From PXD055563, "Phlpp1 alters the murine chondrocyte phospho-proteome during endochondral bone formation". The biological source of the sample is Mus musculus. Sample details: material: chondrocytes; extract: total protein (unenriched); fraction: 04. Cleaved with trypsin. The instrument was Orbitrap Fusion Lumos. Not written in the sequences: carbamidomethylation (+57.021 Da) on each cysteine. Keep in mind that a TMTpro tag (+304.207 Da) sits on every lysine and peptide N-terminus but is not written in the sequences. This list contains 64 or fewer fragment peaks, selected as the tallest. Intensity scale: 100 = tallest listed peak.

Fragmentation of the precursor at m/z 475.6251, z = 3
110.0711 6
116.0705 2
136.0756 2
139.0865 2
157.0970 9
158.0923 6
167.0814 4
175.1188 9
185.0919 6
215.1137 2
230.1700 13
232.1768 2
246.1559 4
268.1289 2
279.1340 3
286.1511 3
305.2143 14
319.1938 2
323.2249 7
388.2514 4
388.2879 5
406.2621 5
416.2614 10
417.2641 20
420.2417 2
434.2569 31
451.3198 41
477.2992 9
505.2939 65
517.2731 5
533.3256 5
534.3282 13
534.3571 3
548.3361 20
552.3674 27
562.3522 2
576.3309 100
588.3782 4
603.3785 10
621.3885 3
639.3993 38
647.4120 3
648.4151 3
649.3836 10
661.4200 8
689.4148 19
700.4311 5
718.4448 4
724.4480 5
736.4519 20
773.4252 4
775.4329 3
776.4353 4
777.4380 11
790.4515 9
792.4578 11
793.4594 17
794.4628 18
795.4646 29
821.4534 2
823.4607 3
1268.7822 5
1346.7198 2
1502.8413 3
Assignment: EAALPSTK - 99%
Observed mass: 1423.853 Da; Residues whose order the peaks leave open: none
Peak identities:
mz,ion
576.33,b3
505.29,b2
451.32,y1
639.40,y3
434.26,b1
552.37,y2
736.45,y4
548.34,a3
689.41,b4
305.21,tag ion
157.10,PS-CO internal
477.30,a2
661.42,a4
185.09,PS internal
406.26,a1
718.44,y4-H2O
167.08,PS-H2O internal
621.39,y3-H2O
534.36,y2-H2O